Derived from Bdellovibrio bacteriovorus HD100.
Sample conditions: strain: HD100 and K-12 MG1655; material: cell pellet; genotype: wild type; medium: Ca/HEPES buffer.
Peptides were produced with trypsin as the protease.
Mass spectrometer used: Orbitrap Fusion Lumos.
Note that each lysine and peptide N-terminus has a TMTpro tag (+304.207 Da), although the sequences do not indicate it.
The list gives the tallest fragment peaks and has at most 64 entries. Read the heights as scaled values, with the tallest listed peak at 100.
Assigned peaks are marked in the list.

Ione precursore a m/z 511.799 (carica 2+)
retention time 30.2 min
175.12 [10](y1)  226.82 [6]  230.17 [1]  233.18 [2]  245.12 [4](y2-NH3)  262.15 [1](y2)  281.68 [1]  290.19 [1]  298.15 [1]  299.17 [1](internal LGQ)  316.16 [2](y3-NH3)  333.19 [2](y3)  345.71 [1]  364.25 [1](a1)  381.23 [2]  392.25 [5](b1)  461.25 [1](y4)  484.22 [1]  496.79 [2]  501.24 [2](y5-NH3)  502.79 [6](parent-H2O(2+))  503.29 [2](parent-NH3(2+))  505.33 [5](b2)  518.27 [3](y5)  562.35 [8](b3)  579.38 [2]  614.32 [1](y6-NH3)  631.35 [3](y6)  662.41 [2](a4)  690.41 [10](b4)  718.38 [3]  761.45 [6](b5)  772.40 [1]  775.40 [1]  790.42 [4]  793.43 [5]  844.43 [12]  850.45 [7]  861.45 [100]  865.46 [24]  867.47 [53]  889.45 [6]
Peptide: SLGQASR 65% / SIGQASR 35%
Mass alone cannot separate the I and L versions.
Precursor neutral mass: 1021.583 Da